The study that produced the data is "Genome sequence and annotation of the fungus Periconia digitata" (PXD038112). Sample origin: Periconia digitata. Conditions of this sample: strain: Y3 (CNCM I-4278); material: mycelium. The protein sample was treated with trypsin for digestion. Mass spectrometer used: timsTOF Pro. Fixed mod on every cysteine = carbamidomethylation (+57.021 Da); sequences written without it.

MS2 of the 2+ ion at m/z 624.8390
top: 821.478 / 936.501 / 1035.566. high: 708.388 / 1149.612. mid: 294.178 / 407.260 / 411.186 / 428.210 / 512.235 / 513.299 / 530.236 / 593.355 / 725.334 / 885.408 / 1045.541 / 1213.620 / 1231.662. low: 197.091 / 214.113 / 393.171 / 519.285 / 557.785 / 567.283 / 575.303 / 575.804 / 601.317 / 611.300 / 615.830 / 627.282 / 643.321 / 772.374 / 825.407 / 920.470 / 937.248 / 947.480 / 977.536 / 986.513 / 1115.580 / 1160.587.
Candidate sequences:
1) VNVDLDSVIFK, almost certain
Modifications: none; Backbone bonds with an ion: 8 of 10; Source protein: tRNA-binding domain-containing protein (PDIGIT_LOCUS1919, A0A9W4XHN4); Position in protein: 218-228; Protein's organism: Periconia digitata; Measured neutral mass: 1247.663 Da
Ion assignments: b2-NH3 197.091, b2 214.113, y2 294.178, y3 407.260, b4-NH3 411.186, b4 428.210, y10++ 575.303, y5 593.355, p-H2O++ 615.830, y6 708.388, b7-H2O 725.334, y7 821.478, b8-NH3 825.407, y8 936.501, y9 1035.566, y10 1149.612